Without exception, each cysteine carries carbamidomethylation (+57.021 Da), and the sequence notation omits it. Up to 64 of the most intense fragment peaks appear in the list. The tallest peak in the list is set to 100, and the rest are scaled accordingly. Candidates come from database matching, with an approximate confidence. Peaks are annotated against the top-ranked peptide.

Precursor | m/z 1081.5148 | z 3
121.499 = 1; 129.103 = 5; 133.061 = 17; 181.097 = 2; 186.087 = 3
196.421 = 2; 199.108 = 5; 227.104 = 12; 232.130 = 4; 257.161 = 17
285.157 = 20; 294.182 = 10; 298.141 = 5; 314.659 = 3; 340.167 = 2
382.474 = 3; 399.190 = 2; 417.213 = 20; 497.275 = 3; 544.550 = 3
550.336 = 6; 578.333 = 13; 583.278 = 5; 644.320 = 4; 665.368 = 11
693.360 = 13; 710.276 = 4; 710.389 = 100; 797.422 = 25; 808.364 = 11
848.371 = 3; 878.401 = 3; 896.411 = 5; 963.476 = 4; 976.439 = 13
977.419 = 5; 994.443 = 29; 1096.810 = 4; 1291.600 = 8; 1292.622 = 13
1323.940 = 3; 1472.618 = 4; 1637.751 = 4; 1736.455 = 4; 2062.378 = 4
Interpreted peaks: 710.389 (y8); 994.443 (b10); 797.422 (y9); 417.213 (y5); 285.157 (int. VGAG); 133.061 (y1); 976.439 (b10-H2O); 693.360 (y8-NH3); 227.104 (int. PE); 808.364 (b9); 294.182 (int. PPV); 1291.600 (b13); 583.278 (int. PEAGEV); 977.419 (b10-NH3); 298.141 (int. PEA); 199.108 (int. PT); 1637.751 (b17); 232.130 (y2); 186.087 (int. GAG); 340.167 (b5); 399.190 (int. ATPE); 181.097 (int. PT-H2O)
Candidates: {"AGPGGPDQQWPTVSSATPEPEAGEVSPPVGAGVN": 0.90}
Modifications: none | Chemical formula: C140H212N38O51 | Monoisotopic mass: 3241.5164 Da | Mass error: +1.9 ppm | Residues the ladder does not order: A1-G5, P6-Q9, P11-V13, S14-T17, P18-V25, P27-V29, G30-G32

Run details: Origin (species): Homo sapiens. Peptide fragmentation: HCD.